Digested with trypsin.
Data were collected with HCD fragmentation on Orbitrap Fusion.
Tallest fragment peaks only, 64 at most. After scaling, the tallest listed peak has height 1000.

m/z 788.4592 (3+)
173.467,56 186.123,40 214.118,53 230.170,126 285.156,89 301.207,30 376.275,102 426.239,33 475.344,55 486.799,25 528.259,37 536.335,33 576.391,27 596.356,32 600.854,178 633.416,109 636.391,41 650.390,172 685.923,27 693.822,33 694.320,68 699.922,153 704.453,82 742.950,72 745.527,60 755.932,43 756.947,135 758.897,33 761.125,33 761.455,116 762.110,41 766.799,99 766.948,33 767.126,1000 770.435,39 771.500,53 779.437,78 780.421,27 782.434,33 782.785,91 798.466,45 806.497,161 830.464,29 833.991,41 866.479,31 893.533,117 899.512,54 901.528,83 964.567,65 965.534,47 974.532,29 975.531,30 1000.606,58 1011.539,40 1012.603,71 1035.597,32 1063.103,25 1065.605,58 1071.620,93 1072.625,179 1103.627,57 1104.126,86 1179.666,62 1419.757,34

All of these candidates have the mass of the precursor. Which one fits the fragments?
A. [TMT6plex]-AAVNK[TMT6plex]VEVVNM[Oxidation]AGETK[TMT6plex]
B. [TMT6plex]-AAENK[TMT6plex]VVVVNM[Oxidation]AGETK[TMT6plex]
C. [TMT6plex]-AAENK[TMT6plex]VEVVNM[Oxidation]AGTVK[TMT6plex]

Answer: C
Tally of matched b and y ions: 2 for A, 4 for B and 14 for C.

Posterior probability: 0.99
Peak labels: 230.170 tag ion; 301.207 b1; 376.275 y1; 475.344 y2; 486.799 b5²⁺; 536.335 b6²⁺; 576.391 y3; 600.854 b7²⁺; 633.416 y4; 650.390 b8²⁺; 699.922 b9²⁺; 704.453 y5; 756.947 b10²⁺; 767.126 parent-CH4SO³⁺; 782.785 parent-NH3³⁺; 830.464 b11²⁺; 901.528 y7-CH4SO; 965.534 y7; 1000.606 y8-CH4SO